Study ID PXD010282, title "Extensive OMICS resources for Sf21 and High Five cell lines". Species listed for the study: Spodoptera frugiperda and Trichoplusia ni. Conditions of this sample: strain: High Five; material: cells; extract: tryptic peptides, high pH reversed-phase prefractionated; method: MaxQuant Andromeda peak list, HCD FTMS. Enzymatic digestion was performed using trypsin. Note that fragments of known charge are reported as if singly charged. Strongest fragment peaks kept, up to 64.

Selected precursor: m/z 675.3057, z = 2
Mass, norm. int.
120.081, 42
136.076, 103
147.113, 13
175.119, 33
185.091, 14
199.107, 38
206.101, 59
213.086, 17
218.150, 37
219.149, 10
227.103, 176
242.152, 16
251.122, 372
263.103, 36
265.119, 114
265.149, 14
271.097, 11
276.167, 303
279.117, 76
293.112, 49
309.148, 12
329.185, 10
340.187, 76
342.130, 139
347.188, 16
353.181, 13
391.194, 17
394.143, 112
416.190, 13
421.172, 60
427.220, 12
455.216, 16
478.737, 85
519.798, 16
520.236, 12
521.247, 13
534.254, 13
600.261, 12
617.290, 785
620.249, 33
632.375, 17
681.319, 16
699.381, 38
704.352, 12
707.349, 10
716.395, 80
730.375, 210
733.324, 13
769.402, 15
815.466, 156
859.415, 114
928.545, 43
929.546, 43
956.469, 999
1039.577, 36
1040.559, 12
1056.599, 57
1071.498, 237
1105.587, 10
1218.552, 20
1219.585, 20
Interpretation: MFDPEIPEDTR
Estimated confidence: secure
Not ruled out: none close
Mods: none
Calculated monoisotopic mass: 1348.5969 Da
Bonds covered: 9 of 10
From protein: NADH dehydrogenase [ubiquinone] 1 alpha subcomplex subunit 10, mitochondrial (LOC113494306, A0A7E5VJL3)
Residues: 124-134
Precursor neutral mass: 1348.597 Da
Stretches of unproven order: M1-F2
Peak labels:
175.12	y1
276.17	y2
391.19	y3
520.24	y4
617.29	y5
309.15	y5²⁺
730.38	y6
859.42	y7
956.47	y8
478.74	y8²⁺
1071.50	y9
279.12	b2
394.14	b3
733.32	b6
600.26	y5-NH3
251.12	a2
185.09	int. DP-CO
199.11	int. PE-CO
213.09	int. DP
227.10	int. PE
263.10	int. FD
340.19	int. PEI
342.13	int. DPE
455.22	int. DPEI
120.08	imm(F)